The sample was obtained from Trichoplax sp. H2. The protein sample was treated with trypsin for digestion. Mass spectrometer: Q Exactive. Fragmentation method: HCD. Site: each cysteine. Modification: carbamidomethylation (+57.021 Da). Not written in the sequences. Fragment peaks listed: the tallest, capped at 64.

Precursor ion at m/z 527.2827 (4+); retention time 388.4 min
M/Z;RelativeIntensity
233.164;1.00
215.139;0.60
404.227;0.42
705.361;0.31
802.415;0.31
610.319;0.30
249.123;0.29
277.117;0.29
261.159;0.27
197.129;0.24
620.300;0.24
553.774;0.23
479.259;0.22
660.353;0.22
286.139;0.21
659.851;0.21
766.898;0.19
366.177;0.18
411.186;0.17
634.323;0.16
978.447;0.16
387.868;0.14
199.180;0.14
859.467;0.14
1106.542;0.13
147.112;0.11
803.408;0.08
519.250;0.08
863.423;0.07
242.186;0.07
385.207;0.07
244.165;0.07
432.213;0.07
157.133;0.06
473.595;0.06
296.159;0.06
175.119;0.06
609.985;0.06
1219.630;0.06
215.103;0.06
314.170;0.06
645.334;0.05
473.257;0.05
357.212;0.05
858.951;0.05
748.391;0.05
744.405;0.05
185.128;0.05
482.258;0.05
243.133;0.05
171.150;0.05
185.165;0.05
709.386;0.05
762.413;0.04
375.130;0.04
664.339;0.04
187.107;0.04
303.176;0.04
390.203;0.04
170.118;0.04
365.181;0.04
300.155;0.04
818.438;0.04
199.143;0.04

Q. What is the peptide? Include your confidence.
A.
  LFEIADVVIKDDKTDTGAR: high

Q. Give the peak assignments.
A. y1 +R = 175.12; y3 +GA = 303.18; y4 +T = 404.23; y5 +D = 519.25; y6 +T = 620.30; y7 +K = 748.39; y8 +D = 863.42; y8 2+ = 432.21; y9 +D = 978.45; y10 +K = 1106.54; y10 2+ = 553.77; y11 +I = 1219.63; y11 2+ = 610.32; y12 2+ +V = 659.85; y13 2+ +V = 709.39; y13 3+ = 473.26; y14 2+ +D = 766.90; y15 2+ +A = 802.42; y16 2+ +I = 858.95; b2 +LF = 261.16; b3 +E = 390.20; a2 = 233.16; internal IA-CO = 157.13; internal VV-CO = 171.15; internal IA = 185.13; internal DV-CO = 187.11; internal VV = 199.14; internal DV = 215.10; internal EI-CO = 215.14; internal IK = 242.19; internal EI = 243.13; internal FE-CO = 249.12; internal FE = 277.12; internal ADV = 286.14; internal EIA-H2O = 296.16; internal IAD = 300.16; internal EIA = 314.17; internal IKD = 357.21; internal ADVV = 385.21; y13 3+ M+1 = 473.60; y12 2+ M+1 = 660.35
Likely co-fragmented peptide: DIHLPSVLACDVIK, 3+, precursor 527.29. Ions: y1 = 147.11; b3 = 366.18; b4 = 479.26; y5 = 634.32; y6 = 705.36; b7 = 762.41; y7 = 818.44